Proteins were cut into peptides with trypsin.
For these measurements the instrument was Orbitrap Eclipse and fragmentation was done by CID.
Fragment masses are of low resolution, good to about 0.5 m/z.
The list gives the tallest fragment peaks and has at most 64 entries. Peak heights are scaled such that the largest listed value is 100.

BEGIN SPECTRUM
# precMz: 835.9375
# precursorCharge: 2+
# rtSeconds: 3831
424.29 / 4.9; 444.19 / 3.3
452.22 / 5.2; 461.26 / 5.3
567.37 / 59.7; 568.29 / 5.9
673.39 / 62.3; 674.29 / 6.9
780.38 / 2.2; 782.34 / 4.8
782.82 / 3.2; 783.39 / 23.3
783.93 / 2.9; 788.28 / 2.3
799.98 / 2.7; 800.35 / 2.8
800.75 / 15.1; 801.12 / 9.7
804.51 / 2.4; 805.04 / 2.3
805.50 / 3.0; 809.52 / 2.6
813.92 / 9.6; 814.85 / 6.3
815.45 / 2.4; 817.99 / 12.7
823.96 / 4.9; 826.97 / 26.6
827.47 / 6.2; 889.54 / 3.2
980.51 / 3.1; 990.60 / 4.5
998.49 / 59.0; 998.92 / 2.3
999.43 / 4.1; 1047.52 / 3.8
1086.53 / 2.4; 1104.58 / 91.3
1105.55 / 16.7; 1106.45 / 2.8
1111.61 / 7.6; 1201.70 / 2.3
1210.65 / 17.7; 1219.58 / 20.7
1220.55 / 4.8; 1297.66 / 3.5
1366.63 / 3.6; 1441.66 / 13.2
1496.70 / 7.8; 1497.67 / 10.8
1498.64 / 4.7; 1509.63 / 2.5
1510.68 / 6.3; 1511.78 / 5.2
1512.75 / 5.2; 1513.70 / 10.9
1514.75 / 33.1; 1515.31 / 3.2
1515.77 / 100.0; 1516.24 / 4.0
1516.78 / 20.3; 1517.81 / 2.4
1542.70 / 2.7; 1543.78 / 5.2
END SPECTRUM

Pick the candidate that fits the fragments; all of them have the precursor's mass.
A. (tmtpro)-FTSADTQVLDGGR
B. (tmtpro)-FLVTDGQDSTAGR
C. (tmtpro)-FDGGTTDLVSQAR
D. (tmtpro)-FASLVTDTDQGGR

C, (tmtpro)-FDGGTTDLVSQAR.

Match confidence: secure, 99%
Assignments: 461.26 [y4]; 673.39 [y6]; 889.54 [y8]; 990.60 [y9]; 1047.52 [y10]; 1104.58 [y11]; 1219.58 [y12]; 452.22 [b1]; 567.37 [b2]; 782.34 [b5]; 998.49 [b7]; 1111.61 [b8]; 1210.65 [b9]; 1297.66 [b10]; 1496.70 [b12]; 444.19 [y4-17]; 1086.53 [y11-18]; 980.51 [b7-18]; 424.29 [a1]; 826.97 [prec-18^2+]; 568.29 [b2 iso1]; 674.29 [y6 iso1]; 1105.55 [y11 iso1]; 1220.55 [y12 iso1]